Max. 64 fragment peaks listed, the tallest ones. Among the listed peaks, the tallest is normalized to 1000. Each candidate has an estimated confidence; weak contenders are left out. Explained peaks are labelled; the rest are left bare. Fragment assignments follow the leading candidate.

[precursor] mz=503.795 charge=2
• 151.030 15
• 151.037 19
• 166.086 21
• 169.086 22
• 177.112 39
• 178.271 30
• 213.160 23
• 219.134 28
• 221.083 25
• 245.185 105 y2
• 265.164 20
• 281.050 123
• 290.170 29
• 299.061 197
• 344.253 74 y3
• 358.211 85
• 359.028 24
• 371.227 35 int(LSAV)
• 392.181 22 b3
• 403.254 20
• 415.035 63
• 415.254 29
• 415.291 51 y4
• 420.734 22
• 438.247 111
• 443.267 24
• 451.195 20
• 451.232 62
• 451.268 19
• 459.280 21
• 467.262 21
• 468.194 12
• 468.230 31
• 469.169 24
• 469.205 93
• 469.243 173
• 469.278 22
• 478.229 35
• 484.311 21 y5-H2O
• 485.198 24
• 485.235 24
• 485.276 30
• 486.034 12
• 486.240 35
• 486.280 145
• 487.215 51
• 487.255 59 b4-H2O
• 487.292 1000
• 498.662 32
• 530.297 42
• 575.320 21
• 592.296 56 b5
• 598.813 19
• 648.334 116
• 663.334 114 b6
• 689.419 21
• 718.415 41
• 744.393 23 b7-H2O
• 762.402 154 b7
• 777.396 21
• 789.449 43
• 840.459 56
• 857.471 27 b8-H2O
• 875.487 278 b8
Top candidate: VYELSAVLI
Estimated probability: 0.99
Also possible: none in contention
Mods: none; Elemental formula: C48H79N9O14; Calculated mass: 1005.5746 Da; Intensity explained: 24%; Bonds covered: 5 of 8; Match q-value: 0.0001; Protein's organism: Homo sapiens; Measured neutral mass: 1005.575 Da; Order not shown by the fragments: V1-E3, L4-S5

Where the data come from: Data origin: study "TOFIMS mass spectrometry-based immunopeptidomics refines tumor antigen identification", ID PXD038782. The sample derives from Homo sapiens. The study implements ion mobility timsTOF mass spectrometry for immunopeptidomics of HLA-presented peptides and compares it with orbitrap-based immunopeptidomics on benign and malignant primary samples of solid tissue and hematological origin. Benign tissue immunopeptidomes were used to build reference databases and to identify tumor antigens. Conditions of this sample: extract: HLA ligand immunoaffinity purification; method: Orbitrap Fusion Lumos DDA. The spectra come from peptides that were not subjected to protease digestion. Ion dissociation was performed by CID.